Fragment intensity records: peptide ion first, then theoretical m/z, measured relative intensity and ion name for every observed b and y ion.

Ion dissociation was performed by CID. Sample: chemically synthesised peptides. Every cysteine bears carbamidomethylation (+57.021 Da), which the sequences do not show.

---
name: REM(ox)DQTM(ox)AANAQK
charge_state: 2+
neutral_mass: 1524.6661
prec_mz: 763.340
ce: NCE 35
mz: [275.171,286.151,346.208,389.163,433.186,460.251,489.737,531.289,547.251,548.213,602.326,620.768,626.258,676.272,685.290,749.361,777.320,850.409,924.355,978.467,995.392,1066.429,1180.472,1251.509,1369.572,1379.568]
ab: [4.20,2.86,6.59,3.22,3.11,20.78,13.78,11.76,9.00,86.23,13.62,6.54,32.54,16.16,45.07,40.70,12.35,14.75,32.54,100.00,33.69,43.26,21.84,35.69,4.14,23.77]
annotation: ["y2","b2","y3","b6++","b3","y4","y9++","y5","y10++","b4","y6","y11++","b11++","b5","y12++","y7","b6","y8","b7","y9","b8","b9","b10","b11","y12","b12"]

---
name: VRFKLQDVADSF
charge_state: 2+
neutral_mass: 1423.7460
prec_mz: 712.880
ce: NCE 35
mz: [253.118,256.177,368.145,386.745,403.245,439.182,444.259,493.793,511.761,529.311,531.340,538.251,585.295,586.825,630.341,644.424,653.278,663.346,772.483,781.336,887.510,894.420,986.578,1022.515,1057.615,1169.584,1172.642,1259.674]
ab: [4.35,4.59,1.63,3.69,4.16,2.19,5.24,9.48,2.55,13.38,13.34,6.95,1.62,100.00,21.57,8.56,1.97,1.71,16.25,2.55,21.74,3.40,16.78,1.22,6.46,3.63,3.43,0.16]
annotation: ["y2","b2","y3","b6++","b3","y4","b7++","b8++","y9++","b9++","b4","y5","y10++","b10++","b11++","b5","y6","y11++","b6","y7","b7","y8","b8","y9","b9","y10","b10","b11"]

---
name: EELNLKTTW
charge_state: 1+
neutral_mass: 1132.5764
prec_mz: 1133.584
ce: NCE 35
mz: [372.177,407.193,486.219,535.287,599.304,648.372,727.398,762.414,828.446,875.499,929.494,1004.541]
ab: [4.44,3.80,14.21,41.67,53.81,19.26,22.96,14.98,81.93,35.47,100.00,11.04]
annotation: ["b3","y3","b4","y4","b5","y5","b6","y6","b7","y7","b8","y8"]